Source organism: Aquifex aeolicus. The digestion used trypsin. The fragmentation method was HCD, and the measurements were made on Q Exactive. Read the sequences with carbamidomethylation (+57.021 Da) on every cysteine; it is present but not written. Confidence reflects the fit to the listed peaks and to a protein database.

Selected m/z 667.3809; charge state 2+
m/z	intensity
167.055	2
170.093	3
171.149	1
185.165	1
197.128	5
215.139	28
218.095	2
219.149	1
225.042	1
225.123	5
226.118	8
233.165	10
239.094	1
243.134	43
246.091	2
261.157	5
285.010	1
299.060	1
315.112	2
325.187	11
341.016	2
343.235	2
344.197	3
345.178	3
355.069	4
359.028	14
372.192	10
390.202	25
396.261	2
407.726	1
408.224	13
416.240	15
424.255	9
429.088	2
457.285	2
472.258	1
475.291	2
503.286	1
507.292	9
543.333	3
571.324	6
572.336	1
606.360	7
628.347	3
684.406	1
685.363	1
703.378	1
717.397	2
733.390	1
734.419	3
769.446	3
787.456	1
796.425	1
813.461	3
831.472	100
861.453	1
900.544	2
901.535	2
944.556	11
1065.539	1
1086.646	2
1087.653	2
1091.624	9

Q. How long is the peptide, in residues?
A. Residue count: 12.

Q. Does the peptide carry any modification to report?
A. No, none to report.

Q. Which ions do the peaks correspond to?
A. 261.157 [y3], 408.224 [y4], 507.292 [y5], 606.360 [y6], 734.419 [y7], 831.472 [y8], 416.240 [y8^2+], 944.556 [y9], 1091.624 [y10], 243.134 [b2], 390.202 [b3], 503.286 [b4], 717.397 [y7-NH3], 407.726 [y8-NH3^2+], 225.123 [b2-H2O], 372.192 [b3-H2O], 215.139 [a2], 475.291 [a4], 226.118 [PQ internal], 325.187 [PQV internal], 424.255 [PQVV internal], 571.324 [PQVVF internal], 628.347 [PQVVFG internal]

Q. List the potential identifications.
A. ELFIPQVVFGGK, probability 0.99

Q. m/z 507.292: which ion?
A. Peak at m/z 507.292, assigned y5: the last 5 residues (VFGGK), charge 1+.

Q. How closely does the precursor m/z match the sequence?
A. Referenced to the computed m/z of 667.3794, the error is +2.3 ppm.

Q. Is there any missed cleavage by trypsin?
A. The peptide contains none.